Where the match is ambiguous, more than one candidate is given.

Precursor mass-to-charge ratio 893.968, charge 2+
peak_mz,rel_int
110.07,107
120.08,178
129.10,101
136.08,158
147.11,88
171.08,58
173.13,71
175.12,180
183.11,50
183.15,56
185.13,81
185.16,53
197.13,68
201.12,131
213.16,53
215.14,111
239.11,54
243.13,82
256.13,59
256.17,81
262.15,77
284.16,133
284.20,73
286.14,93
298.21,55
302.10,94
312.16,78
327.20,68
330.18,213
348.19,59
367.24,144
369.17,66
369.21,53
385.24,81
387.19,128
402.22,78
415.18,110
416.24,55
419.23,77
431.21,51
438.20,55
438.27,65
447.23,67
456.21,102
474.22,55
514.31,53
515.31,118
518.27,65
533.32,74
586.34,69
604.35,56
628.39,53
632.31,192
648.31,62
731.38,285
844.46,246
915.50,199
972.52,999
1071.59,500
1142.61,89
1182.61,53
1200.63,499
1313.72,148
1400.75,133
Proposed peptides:
- GDITSLEVGAIVNAANSR	very high, 99%
Molecular formula: C74H127N23O28 | Theoretical neutral mass: 1785.9221 Da | Explained intensity: 63% | Neutral mass: 1785.921 Da | Order not shown by the fragments: G1-I3, A15-N16
Labelled peaks:
- 173.13: int. SL-CO
- 175.12: y1
- 183.11: int. SL-H2O
- 185.13: int. AI
- 185.16: int. IV-CO
- 197.13: int. IT-H2O
- 201.12: int. SL
- 213.16: int. IV
- 215.14: int. IT
- 243.13: int. LE
- 262.15: y2
- 284.20: int. AIV
- 286.14: b3
- 327.20: int. IVN
- 369.17: b4-H2O
- 387.19: b4
- 431.21: int. TSLE
- 447.23: y4
- 456.21: b5-H2O
- 474.22: b5
- 518.27: y5
- 632.31: y6
- 731.38: y7
- 844.46: y8
- 915.50: y9
- 972.52: y10
- 1071.59: y11
- 1182.61: y12-H2O
- 1200.63: y12
- 1313.72: y13
- 1400.75: y14

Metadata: The study's record names Spodoptera frugiperda and Trichoplusia ni. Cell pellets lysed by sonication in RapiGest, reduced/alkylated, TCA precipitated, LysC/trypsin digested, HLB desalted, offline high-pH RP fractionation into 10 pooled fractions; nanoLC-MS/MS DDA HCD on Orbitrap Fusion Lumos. Conditions of this sample: strain: Sf21; material: cells; extract: tryptic peptides, high pH reversed-phase prefractionated; method: MaxQuant Andromeda peak list, HCD FTMS. Proteins were cut into peptides with trypsin. Multiply charged fragments may be listed at their singly charged m/z, since the data were charge-deconvoluted.